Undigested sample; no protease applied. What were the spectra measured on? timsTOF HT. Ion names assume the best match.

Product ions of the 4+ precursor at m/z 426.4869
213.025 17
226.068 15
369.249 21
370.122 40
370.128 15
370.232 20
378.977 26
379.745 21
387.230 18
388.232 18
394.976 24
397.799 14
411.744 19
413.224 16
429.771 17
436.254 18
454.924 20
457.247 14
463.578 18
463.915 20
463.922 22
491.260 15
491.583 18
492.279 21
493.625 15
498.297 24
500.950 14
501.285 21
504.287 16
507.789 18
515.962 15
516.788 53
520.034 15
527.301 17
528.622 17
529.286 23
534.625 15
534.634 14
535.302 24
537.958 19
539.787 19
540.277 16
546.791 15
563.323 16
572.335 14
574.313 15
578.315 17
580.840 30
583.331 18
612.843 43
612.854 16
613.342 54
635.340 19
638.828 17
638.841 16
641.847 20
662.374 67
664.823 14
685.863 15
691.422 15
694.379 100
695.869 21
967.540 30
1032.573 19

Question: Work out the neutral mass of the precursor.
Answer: 1701.918 Da, i.e. (m/z − 1.00728) × 4.

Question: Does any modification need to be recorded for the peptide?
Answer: Yes, specifically oxidation on M12.

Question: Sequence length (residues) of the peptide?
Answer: It has 13 residues.

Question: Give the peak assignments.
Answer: 500.950 y(11)(3+) | 501.285 y(11)(3+)+i | 534.625 y(12)(3+) | 539.787 y(8)-18(2+) | 540.277 y(8)-17(2+) | 563.323 y(4) | 580.840 y(9)-64(2+) | 612.843 y(9)(2+) | 613.342 y(9)(2+)+i | 662.374 y(10)-64(2+) | 685.863 y(10)-17(2+) | 691.422 y(5) | 694.379 y(10)(2+) | 967.540 y(7)

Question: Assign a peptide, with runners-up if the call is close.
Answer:
- TTIYKEFEKRKM[Oxidation]L | 0.99

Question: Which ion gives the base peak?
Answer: The peak at m/z 694.379 comes from y(10)(2+), that is, the last 10 residues (YKEFEKRKML), charge 2+.

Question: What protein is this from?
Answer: Succinate--CoA ligase [ADP/GDP-forming] subunit alpha, mitochondrial (Suclg1, Q9WUM5), residues 334 to 346.

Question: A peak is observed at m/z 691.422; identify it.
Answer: The ion y(5) accounts for m/z 691.422: the last 5 residues (KRKML), charge 1+.